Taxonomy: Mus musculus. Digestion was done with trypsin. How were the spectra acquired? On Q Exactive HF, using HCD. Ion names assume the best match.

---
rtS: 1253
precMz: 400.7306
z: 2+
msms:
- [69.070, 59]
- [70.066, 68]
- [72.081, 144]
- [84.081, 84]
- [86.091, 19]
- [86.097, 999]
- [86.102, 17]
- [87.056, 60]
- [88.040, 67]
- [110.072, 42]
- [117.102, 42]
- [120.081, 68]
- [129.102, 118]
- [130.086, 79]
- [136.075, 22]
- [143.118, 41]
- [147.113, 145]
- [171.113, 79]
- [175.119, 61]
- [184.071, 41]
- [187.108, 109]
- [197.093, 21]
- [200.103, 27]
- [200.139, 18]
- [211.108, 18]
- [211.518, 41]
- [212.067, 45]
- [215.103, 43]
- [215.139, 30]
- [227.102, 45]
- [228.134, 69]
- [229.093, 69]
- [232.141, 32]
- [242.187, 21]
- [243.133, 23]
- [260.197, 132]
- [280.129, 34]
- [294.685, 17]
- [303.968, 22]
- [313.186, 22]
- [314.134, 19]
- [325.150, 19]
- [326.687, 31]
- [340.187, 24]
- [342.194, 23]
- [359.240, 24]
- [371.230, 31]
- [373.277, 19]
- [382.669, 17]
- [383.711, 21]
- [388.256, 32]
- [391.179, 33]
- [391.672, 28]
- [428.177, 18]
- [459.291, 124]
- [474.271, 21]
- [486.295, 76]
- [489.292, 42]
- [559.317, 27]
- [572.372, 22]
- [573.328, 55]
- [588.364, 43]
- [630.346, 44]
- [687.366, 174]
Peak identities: y1 (147.113), y2 (260.197), y4 (486.295), y5 (573.328), y6 (630.346), y7 (687.366), b2 (171.113), b3 (228.134), y1-H2O (129.102), y1-NH3 (130.086), y2-H2O (242.187), y3-H2O (371.230), a2 (143.118), a3 (200.139), int. EI-CO (215.139), int. PE (227.102), int. EI (243.133), int. SPE (314.134), int. PEI (340.187), immonium P (70.066), immonium K-NH3 (84.081), immonium L/I (86.097)
Possible peptides:
1) IGGSPEIK [99%]
Modifications: none
Formula: C35H61N9O12
Monoisotopic mass: 799.4440 Da
Explained intensity: 58%
Protein match: Titin (Ttn, A2ASS6)
Position in protein: 8217-8224
Organism: Mus musculus
Order taken from the database: P5-E6